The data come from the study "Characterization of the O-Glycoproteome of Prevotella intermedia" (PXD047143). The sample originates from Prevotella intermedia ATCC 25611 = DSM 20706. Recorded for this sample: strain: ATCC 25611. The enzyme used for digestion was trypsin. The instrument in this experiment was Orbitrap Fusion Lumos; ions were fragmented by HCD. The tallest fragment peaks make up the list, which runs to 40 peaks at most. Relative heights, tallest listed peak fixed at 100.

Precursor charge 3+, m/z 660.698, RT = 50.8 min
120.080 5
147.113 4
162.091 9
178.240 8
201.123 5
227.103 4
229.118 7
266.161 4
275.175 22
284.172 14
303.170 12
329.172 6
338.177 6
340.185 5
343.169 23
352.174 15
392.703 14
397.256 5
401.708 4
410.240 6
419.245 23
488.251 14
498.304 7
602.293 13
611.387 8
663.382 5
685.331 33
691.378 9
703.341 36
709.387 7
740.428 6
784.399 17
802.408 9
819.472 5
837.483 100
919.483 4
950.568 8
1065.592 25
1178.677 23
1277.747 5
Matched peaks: y1 147.113 | y2 284.172 | y3 397.256 | y4 498.304 | y5 611.387 | y6 740.428 | y7 837.483 | y7²⁺ 419.245 | y8 950.568 | y9 1065.592 | y10 1178.677 | y11 1277.747 | b2 303.170 | b4 488.251 | b5 602.293 | b6 703.341 | b7 802.408 | y2-H2O 266.161 | y7-H2O 819.472 | y7-H2O²⁺ 410.240 | b6-H2O 685.331 | b7-H2O 784.399 | a2 275.175 | int(TV) 201.123 | int(PE) 227.103 | int(ID) 229.118 | int(IPE) 340.185 | int(PELTLH) 691.378
Likeliest peptide: (+26.02)-IYGQNTVIDIPELTLHK (fairly confident)
Mods: an acetaldehyde adduct on the N-terminus
Theoretical neutral mass: 1979.0728 Da
Backbone bonds with an ion: 14 of 16
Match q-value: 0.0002
Observed mass: 1979.072 Da
Order taken from the database: I1-Y2, G3-Q4